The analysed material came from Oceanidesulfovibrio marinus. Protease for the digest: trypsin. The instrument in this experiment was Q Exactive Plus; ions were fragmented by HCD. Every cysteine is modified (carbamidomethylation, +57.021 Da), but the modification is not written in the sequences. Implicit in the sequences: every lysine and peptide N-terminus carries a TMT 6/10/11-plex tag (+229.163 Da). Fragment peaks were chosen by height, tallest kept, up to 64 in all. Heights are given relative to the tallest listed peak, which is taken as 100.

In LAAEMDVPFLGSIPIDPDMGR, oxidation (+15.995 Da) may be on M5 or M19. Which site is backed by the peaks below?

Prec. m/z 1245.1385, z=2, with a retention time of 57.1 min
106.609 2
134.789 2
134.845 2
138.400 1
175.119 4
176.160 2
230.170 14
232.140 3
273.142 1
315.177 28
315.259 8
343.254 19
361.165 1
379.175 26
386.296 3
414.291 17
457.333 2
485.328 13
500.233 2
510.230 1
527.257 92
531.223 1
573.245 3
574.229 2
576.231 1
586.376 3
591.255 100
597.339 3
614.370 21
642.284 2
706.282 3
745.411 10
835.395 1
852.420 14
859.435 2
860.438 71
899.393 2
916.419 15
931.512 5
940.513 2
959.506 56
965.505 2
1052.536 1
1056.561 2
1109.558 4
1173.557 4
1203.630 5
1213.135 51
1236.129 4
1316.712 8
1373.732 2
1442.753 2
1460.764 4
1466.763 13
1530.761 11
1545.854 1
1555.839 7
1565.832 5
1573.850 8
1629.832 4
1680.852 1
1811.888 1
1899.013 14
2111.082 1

Localization to M19 is in line with y5 at 591.255, b6 at 860.438 and b7 at 959.506; localization to M5 is not. With the modification at M19, the peptide reads LAAEMDVPFLGSIPIDPDM(+15.99)GR.

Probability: 99%
Explained peaks:
m/z 175.119: y1
m/z 230.170: whole tag
m/z 232.140: y2
m/z 315.177: y3-CH4SO
m/z 315.259: a1
m/z 343.254: b1
m/z 361.165: y3-H2O
m/z 379.175: y3
m/z 386.296: a2
m/z 414.291: b2
m/z 457.333: a3
m/z 485.328: b3
m/z 527.257: y5-CH4SO
m/z 573.245: y5-H2O
m/z 574.229: y5-NH3
m/z 586.376: a4
m/z 591.255: y5
m/z 614.370: b4
m/z 642.284: y6-CH4SO
m/z 706.282: y6
m/z 745.411: b5
m/z 852.420: y8-CH4SO
m/z 860.438: b6
m/z 899.393: y8-NH3
m/z 916.419: y8
m/z 931.512: a7
m/z 959.506: b7
m/z 965.505: y9-CH4SO
m/z 1052.536: y10-CH4SO
m/z 1056.561: b8
m/z 1109.558: y11-CH4SO
m/z 1173.557: y11
m/z 1203.630: b9
m/z 1213.135: precursor-CH4SO++
m/z 1236.129: precursor-H2O++
m/z 1316.712: b10
m/z 1373.732: b11
m/z 1442.753: b12-H2O
m/z 1460.764: b12
m/z 1466.763: y14-CH4SO
m/z 1530.761: y14
m/z 1545.854: a13
m/z 1555.839: b13-H2O
m/z 1565.832: y15-CH4SO
m/z 1573.850: b13
m/z 1629.832: y15
m/z 1680.852: y16-CH4SO
m/z 1811.888: y17-CH4SO
m/z 1899.013: b16
m/z 2111.082: b18